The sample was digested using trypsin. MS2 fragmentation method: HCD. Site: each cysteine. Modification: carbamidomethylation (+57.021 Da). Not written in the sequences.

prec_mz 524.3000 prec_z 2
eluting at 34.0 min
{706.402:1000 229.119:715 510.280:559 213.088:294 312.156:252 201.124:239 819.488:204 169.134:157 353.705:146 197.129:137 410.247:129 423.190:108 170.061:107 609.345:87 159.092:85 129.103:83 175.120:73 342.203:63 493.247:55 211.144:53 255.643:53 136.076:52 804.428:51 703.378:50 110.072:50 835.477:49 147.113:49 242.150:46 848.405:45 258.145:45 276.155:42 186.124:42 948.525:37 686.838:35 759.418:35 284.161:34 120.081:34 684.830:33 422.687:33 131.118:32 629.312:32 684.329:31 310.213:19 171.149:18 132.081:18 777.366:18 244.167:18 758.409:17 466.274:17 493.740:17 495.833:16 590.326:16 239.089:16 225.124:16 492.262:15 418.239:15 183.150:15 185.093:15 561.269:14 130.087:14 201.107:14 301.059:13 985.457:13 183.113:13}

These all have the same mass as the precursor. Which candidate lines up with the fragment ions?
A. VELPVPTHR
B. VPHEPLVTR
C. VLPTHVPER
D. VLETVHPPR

Answer: A

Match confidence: near certain
Fragment assignments:
| m/z | ion |
|---|---|
| 110.072 | Imm-H |
| 169.134 | int PV-CO |
| 175.120 | y1 |
| 183.150 | int LP-CO |
| 197.129 | int PV |
| 201.124 | a2 |
| 211.144 | int LP |
| 229.119 | b2 |
| 255.643 | y4(2+) |
| 310.213 | int LPV |
| 342.203 | b3 |
| 353.705 | y6(2+) |
| 410.247 | y7(2+) |
| 510.280 | y4 |
| 609.345 | y5 |
| 706.402 | y6 |
| 819.488 | y7 |
| 948.525 | y8 |